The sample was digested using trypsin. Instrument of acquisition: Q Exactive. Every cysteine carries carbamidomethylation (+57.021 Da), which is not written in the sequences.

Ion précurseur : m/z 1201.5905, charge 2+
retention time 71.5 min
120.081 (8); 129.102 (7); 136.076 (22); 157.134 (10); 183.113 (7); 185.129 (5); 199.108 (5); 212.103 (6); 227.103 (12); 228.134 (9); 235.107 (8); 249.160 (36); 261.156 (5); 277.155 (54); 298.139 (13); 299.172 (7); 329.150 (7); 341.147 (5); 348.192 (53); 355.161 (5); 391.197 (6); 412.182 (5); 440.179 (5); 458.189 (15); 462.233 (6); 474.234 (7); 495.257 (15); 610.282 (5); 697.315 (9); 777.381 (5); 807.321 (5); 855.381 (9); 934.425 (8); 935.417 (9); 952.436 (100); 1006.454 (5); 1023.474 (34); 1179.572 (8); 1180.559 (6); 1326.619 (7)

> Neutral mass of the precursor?
Result 2401.166 Da; calc: (m/z − 1.00728) × 2.

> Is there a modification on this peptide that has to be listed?
Nope.

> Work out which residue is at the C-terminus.
K (lysine).

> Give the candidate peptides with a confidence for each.
- LYAINPEAGFFGVAPGTSDFSNK (very high, 98%)

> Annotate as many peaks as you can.
Imm-F at 120.081, y1-H2O at 129.102, Imm-Y at 136.076, int(AI-CO) at 157.134, int(AI) at 185.129, int(PE-CO) at 199.108, int(NP) at 212.103, int(PE) at 227.103, int(IN) at 228.134, int(YA) at 235.107, a2 at 249.160, y2 at 261.156, b2 at 277.155, int(PEA) at 298.139, int(AIN) at 299.172, int(NPE) at 341.147, b3 at 348.192, int(PEAG) at 355.161, int(NPEA) at 412.182, int(PGTSD) at 458.189, int(YAIN) at 462.233, y4 at 495.257, y5 at 610.282, y6 at 697.315, y8 at 855.381, y9-H2O at 934.425, y9-NH3 at 935.417, y9 at 952.436, y10-NH3 at 1006.454, y10 at 1023.474, y12 at 1179.572